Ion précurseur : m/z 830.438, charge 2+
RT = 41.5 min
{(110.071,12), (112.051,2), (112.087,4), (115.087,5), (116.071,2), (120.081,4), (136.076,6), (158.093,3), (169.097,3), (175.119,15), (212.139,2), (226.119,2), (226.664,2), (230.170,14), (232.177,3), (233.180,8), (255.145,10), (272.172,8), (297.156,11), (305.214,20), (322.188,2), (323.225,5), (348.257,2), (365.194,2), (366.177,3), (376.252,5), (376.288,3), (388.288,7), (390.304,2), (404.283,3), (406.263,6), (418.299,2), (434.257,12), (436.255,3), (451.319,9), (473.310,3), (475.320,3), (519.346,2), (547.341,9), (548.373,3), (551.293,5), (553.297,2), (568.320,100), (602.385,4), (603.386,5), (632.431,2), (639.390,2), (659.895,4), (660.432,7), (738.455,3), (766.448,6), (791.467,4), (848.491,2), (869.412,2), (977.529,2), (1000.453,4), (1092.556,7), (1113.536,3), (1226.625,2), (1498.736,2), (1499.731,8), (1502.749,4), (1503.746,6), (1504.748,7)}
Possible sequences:
* (tmtpro)-ELIMGEDPAQPR: 0.99
PTMs: a TMTpro tag on the N-terminus | Monoisotopic mass: 1658.8622 Da | Share of listed intensity explained: 59% | Stretches of unproven order: P8-Q10
Fragment ions:
mz,ion
112.09,imm R-NH3
158.09,y1-NH3
169.10,internal PA
175.12,y1
226.12,internal QP
255.15,y2-NH3
272.17,y2
297.16,internal PAQ
305.21,intact tag
406.26,a1
434.26,b1
519.35,a2
547.34,b2
551.29,y5-NH3
568.32,y5
632.43,a3
660.43,b3
791.47,b4
848.49,b5
869.41,y8
977.53,b6
1000.45,y9
1092.56,b7
1113.54,y10
1226.63,y11

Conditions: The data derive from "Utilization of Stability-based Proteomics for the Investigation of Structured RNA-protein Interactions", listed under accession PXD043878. The sample under study is from Homo sapiens. The sample: strain: LNCaP; material: nuclear lysate. Digestion protease: trypsin. Acquisition: HCD on Orbitrap Exploris 480.